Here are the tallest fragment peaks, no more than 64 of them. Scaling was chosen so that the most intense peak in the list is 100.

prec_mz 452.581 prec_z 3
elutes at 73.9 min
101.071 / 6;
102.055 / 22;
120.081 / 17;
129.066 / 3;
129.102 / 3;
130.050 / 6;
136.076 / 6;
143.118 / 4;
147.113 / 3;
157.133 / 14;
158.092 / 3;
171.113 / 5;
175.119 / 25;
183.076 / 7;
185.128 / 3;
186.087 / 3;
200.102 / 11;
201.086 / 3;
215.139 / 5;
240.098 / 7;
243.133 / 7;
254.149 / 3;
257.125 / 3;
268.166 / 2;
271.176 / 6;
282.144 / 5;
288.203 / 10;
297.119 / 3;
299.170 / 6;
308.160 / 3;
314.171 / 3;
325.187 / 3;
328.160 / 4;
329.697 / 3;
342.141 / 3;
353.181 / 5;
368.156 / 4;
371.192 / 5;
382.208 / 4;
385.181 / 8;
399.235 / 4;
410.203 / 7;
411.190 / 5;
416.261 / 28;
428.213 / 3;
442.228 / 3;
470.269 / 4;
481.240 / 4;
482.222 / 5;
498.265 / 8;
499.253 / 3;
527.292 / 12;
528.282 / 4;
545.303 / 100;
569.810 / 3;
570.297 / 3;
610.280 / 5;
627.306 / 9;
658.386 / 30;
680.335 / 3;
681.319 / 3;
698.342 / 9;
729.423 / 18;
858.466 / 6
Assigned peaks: {"101.07": "imm(Q)", "102.06": "imm(E)", "143.12": "int GL-CO", "157.13": "int AI-CO", "158.09": "y1-NH3", "171.11": "int GL", "175.12": "y1", "183.08": "b2-NH3", "185.13": "int AI", "186.09": "int QG", "200.10": "b2", "201.09": "int EA", "215.14": "int LE-CO", "243.13": "int LE", "257.13": "int QQ", "271.18": "y2-NH3", "288.20": "y2", "299.17": "int QGL", "314.17": "int LEA", "328.16": "b3", "329.70": "y5++", "353.18": "int IEQ-H2O", "368.16": "b4-NH3", "371.19": "int IEQ", "385.18": "b4", "399.24": "y3-NH3", "416.26": "y3", "428.21": "int QGLE", "442.23": "int AIEQ", "470.27": "a5", "481.24": "b5-NH3", "498.27": "b5", "527.29": "y4-H2O", "545.30": "y4", "569.81": "y10-H2O++", "610.28": "b6-NH3", "627.31": "b6", "658.39": "y5", "680.34": "b7-H2O", "681.32": "b7-NH3", "698.34": "b7", "729.42": "y6", "858.47": "y7"}
Proposed peptide: AQQGLEAIEQLR
Certainty: confident, 98%
Not ruled out: none close
Molecular formula: C57H98N18O20
Share of listed intensity explained: 81%
Bond coverage: 10 of 11

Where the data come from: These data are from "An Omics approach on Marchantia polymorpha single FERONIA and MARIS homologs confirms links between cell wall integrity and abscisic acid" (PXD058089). The biological material was derived from Marchantia polymorpha. Recorded for this sample: run type: fraction series; material: thallus with rhizoids; pooled conditions: Tak-1, Tak-2, Mpfer-1, Mpmri-1; extract: strong cation exchange fractionation; fraction: SCX fraction 6. Protein cleavage by trypsin. Spectra were acquired by HCD fragmentation; the instrument was Q Exactive Plus.